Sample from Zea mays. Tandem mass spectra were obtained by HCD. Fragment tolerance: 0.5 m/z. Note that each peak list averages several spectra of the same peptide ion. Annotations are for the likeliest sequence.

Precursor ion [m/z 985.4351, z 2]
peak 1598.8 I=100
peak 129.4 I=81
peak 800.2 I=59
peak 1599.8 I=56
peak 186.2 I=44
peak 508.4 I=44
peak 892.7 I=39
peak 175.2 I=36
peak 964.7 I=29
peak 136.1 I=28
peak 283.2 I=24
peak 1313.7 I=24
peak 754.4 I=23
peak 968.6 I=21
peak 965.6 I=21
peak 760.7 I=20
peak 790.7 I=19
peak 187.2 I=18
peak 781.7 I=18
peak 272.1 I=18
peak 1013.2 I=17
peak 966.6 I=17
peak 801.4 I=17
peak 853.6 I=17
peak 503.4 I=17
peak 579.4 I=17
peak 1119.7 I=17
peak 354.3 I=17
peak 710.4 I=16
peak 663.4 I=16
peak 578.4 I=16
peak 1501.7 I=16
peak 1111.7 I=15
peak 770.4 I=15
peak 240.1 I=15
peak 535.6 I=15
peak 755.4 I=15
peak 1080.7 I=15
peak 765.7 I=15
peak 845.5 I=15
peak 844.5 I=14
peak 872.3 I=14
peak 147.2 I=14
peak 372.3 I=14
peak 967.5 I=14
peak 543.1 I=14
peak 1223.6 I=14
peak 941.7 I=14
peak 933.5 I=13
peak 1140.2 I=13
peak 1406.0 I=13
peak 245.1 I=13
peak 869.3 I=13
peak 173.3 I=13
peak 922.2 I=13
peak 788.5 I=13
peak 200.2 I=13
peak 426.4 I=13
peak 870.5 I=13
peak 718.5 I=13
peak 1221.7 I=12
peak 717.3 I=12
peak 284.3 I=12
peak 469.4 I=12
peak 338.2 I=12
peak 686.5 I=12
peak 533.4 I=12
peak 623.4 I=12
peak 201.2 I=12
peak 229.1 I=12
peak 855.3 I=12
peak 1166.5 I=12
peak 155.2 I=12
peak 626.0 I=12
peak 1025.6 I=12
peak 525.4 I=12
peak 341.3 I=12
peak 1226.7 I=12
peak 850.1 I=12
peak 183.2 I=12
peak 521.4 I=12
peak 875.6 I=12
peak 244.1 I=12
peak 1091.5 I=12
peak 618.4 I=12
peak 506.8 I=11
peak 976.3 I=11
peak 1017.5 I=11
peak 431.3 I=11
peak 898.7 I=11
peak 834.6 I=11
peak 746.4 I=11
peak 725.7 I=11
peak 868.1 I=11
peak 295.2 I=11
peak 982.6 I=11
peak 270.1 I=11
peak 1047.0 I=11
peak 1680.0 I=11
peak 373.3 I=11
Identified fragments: 175.2 [y1]; 508.4 [y4]; 623.4 [y5]; 754.4 [y6]; 853.6 [y7]; 982.6 [y8]; 1111.7 [y9]; 1226.7 [y10]; 1313.7 [y11]; 1501.7 [y13]; 1598.8 [y14]; 800.2 [y14(2+)]; 892.7 [y16(2+)]; 187.2 [b2]; 244.1 [b3]; 372.3 [b4]; 469.4 [b5]; 354.3 [b4-H2O]; 1599.8 [y14+i]
Sequence: ADGKPGMSDEEVMDFVSR, 99%
Formula: C81H128N22O31S2; Calculated monoisotopic mass: 1968.8557 Da; Intensity explained: 30%; Residues the ladder does not order: A1-D2, G6-M7, F15-S17